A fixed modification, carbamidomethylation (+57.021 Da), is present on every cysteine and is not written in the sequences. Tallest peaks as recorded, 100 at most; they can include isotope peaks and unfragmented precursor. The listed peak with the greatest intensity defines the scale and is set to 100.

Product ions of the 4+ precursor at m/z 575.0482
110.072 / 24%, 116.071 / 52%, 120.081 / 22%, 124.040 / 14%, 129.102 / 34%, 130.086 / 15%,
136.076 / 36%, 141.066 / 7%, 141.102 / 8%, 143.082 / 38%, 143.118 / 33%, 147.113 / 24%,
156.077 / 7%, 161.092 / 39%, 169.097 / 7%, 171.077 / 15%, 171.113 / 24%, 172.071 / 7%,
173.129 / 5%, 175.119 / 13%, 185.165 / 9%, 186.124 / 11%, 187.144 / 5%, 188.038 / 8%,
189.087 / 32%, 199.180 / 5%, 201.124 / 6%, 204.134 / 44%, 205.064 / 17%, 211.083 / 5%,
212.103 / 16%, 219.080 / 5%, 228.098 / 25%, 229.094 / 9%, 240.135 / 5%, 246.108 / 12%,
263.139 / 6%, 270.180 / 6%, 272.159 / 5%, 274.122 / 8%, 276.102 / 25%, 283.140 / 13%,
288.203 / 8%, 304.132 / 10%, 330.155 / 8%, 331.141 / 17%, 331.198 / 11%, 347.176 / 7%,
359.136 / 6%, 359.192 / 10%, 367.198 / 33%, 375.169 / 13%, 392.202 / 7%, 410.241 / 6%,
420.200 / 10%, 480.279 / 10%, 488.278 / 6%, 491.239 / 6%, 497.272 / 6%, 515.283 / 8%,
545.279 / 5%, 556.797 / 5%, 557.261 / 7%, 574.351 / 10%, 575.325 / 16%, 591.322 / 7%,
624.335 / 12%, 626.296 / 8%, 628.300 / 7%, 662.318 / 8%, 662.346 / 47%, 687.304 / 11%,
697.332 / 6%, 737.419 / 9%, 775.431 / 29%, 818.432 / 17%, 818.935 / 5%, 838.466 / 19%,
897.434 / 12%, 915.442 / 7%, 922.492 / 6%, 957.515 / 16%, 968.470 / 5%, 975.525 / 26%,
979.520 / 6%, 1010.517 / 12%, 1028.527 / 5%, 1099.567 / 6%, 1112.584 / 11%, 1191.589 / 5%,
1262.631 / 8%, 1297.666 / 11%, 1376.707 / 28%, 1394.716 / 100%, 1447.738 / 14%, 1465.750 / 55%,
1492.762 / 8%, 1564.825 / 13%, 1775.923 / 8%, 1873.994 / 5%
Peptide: STGLVGM[Oxidation]AVAPNAHHTLGSLYGK (0.99)
Modifications: oxidation on M7; Chemical formula: C100H161N29O31S; Calculated mass: 2296.1634 Da; Precursor error: +0.1 ppm; Matched intensity: 65%; Bonds covered: 18 of 22; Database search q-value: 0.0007; Protein match: NADH dehydrogenase [ubiquinone] 1 alpha subcomplex subunit 5 (LOC118272999, A0A2H1V0C5); Organism: Spodoptera frugiperda; Neutral mass: 2296.164 Da; Stretches of unproven order: S1-T2, V5-G6, N12-A13, G18-S19
Annotation: Imm-H 110.072; y1-H2O 129.102; y1-NH3 130.086; Imm-Y 136.076; int. AP-CO 141.102; int. GL-CO 143.118; y1 147.113; a2 161.092; int. AP 169.097; b2-H2O 171.077; int. GL 171.113; int. SL-CO 173.129; y2-H2O 186.124; b2 189.087; int. SL 201.124; y2 204.134; int. GM[Oxidation] 205.064; int. PN 212.103; int. M[Oxidation]A 219.080; b3-H2O 228.098; b3 246.108; int. GLV 270.180; int. TGL 272.159; int. GM[Oxidation]A 276.102; int. APN 283.140; int. VGM[Oxidation] 304.132; a4 331.198; b4 359.192; y3 367.198; int. VGM[Oxidation]A 375.169; int. PNAH 420.200; y4 480.279; b6-H2O 497.272; b6 515.283; y10²⁺ 556.797; int. PNAHH 557.261; y6 624.335; b7 662.318; y7 737.419; y16²⁺ 818.432; y16²⁺ M+1 818.935; y8 838.466; y9-H2O 957.515; y9 975.525; y10 1112.584; y12 1297.666; y13-H2O 1376.707; y13 1394.716; y14-H2O 1447.738; y14 1465.750; y15 1564.825; y18-CH4SO 1775.923

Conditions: Species listed for the study: Spodoptera frugiperda and Trichoplusia ni. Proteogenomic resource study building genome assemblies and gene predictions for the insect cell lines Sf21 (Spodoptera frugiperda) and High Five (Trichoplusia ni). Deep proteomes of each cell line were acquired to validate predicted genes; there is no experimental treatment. Sample details: strain: Sf21; material: cells; extract: tryptic peptides, high pH reversed-phase prefractionated; method: MaxQuant Andromeda peak list, HCD FTMS. Proteins were digested with trypsin. These are deconvoluted peaks, so an ion of higher charge, the precursor included, can appear at its 1+ m/z.